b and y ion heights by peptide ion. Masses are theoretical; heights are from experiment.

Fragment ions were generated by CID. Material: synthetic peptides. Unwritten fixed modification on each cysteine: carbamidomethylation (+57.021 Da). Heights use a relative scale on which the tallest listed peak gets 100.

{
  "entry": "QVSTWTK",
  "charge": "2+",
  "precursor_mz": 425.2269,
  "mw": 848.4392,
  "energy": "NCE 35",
  "productMz": [721.388, 703.341, 622.320, 602.293, 535.287, 434.240, 416.214, 361.198, 315.166, 268.147, 248.160, 228.134, 147.113],
  "height": [1, 1, 8, 2, 3, 6, 100, 1, 1, 1, 4, 3, 2],
  "annotation": ["y6", "b6", "y5", "b5", "y4", "y3", "b4", "y6^2", "b3", "y4^2", "y2", "b2", "y1"]
}

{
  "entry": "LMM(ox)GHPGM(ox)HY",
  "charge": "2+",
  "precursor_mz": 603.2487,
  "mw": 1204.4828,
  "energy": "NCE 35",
  "productMz": [1092.406, 1024.416, 961.365, 887.357, 814.330, 757.309, 740.322, 683.300, 620.250, 586.248, 546.707, 523.197, 512.712, 481.186, 466.175, 449.189, 444.182, 407.669, 392.167, 379.158, 370.665, 342.154, 319.140, 245.132, 182.081],
  "height": [1, 1, 21, 8, 20, 6, 2, 4, 84, 100, 12, 8, 47, 50, 16, 19, 3, 1, 5, 2, 3, 2, 8, 4, 2],
  "annotation": ["y9", "b9", "y8", "b8", "y7", "y6", "b7", "b6", "y5", "b5", "y9^2", "y4", "b9^2", "y8^2", "y3", "b4", "b8^2", "y7^2", "b3", "y6^2", "b7^2", "b6^2", "y2", "b2", "y1"]
}

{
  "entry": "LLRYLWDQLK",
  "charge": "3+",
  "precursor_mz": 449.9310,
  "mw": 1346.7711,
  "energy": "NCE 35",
  "productMz": [1088.589, 965.509, 960.530, 845.503, 802.446, 689.362, 659.424, 617.851, 601.340, 561.309, 546.340, 544.798, 503.282, 483.258, 480.769, 423.255, 401.727, 388.255, 383.277, 345.184, 330.216, 273.674, 260.197, 252.145, 227.175, 192.142, 147.113],
  "height": [1, 1, 1, 2, 2, 80, 37, 100, 11, 89, 15, 6, 76, 1, 10, 40, 3, 9, 9, 28, 34, 2, 21, 2, 10, 1, 3],
  "annotation": ["b8", "y7", "b7", "b6", "y6", "y5", "b5", "y9^2", "b9^2", "y8^2", "b4", "b8^2", "y4", "y7^2", "b7^2", "b6^2", "y6^2", "y3", "b3", "y5^2", "b5^2", "b4^2", "y2", "y4^2", "b2", "b3^2", "y1"]
}

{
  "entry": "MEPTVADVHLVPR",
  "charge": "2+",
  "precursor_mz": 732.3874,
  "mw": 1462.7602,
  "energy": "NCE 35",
  "productMz": [1332.727, 1289.656, 1203.684, 1192.603, 1106.632, 1093.535, 1005.584, 980.451, 906.516, 843.392, 835.478, 744.323, 720.452, 645.332, 629.296, 621.383, 602.346, 558.259, 547.271, 503.296, 484.324, 459.191, 453.761, 418.243, 371.240, 360.729, 358.143, 272.172, 261.090],
  "height": [1, 1, 9, 12, 2, 7, 4, 2, 20, 3, 7, 1, 9, 2, 3, 9, 100, 4, 1, 3, 6, 1, 1, 1, 6, 1, 1, 8, 2],
  "annotation": ["y12", "b12", "y11", "b11", "y10", "b10", "y9", "b9", "y8", "b8", "y7", "b7", "y6", "b12^2", "b6", "y5", "y11^2", "b5", "b10^2", "y9^2", "y4", "b4", "y8^2", "y7^2", "y3", "y6^2", "b3", "y2", "b2"]
}

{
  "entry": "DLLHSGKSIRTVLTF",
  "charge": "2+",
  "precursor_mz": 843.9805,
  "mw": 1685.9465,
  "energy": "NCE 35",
  "productMz": [1458.843, 1420.827, 1345.759, 1307.743, 1208.700, 1208.675, 1121.668, 1107.627, 1064.646, 951.526, 936.551, 849.519, 838.442, 786.467, 761.441, 751.410, 736.435, 729.925, 710.917, 673.383, 654.375, 623.315, 604.854, 604.841, 580.334, 566.293, 561.338, 554.317, 479.286, 479.261, 476.267, 425.263, 380.218, 376.208, 342.202, 267.134],
  "height": [1, 7, 17, 7, 100, 100, 66, 12, 25, 13, 68, 13, 1, 97, 96, 35, 34, 46, 77, 99, 50, 11, 9, 9, 5, 30, 5, 8, 34, 34, 2, 2, 2, 2, 3, 3],
  "annotation": ["y13", "b13", "y12", "b12", "y11", "b11", "y10", "b10", "y9", "b9", "y8", "y7", "b8", "y14^2", "b14^2", "b7", "y6", "y13^2", "b13^2", "y12^2", "b12^2", "b6", "y11^2", "b11^2", "y5", "b5", "y10^2", "b10^2", "y4", "b4", "b9^2", "y7^2", "y3", "b7^2", "b3", "y2"]
}